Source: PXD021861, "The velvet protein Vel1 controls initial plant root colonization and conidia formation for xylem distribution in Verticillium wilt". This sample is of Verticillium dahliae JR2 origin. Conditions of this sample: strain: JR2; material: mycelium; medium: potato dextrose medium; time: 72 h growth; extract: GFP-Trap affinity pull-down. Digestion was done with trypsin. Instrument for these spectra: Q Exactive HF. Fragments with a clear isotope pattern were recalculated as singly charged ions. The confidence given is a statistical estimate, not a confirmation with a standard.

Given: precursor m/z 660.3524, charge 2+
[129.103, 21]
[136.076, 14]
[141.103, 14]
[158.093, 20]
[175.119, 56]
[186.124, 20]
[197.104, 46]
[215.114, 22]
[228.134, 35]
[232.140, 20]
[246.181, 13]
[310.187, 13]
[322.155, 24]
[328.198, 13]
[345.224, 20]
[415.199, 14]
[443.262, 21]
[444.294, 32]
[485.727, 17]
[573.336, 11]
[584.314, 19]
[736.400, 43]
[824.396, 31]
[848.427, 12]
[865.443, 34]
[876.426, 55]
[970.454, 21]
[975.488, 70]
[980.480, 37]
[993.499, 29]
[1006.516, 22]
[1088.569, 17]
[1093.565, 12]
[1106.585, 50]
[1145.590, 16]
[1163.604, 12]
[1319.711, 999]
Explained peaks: 175.119 -> y1 +R; 232.140 -> y2 +G; 345.224 -> y3 +I; 444.294 -> y4 +V; 573.336 -> y5 +E; 736.400 -> y6 +Y; 865.443 -> y7 +E; 993.499 -> y8 +Q; 1106.585 -> y9 +L; 584.314 -> b5; 876.426 -> b7 +YE; 975.488 -> b8 +V; 1088.569 -> b9 +I; 1145.590 -> b10 +G; 158.093 -> y1-NH3; 215.114 -> y2-NH3; 328.198 -> y3-NH3; 197.104 -> b2-NH3; 310.187 -> b3-NH3; 848.427 -> a7; 1319.711 -> parent; 136.076 -> immonium Y
Match: GRLQEYEVIGR
Conf.: 0.90
Formula: C57H94N18O18
Calculated monoisotopic mass: 1318.6993 Da
Bond coverage: 9 of 10
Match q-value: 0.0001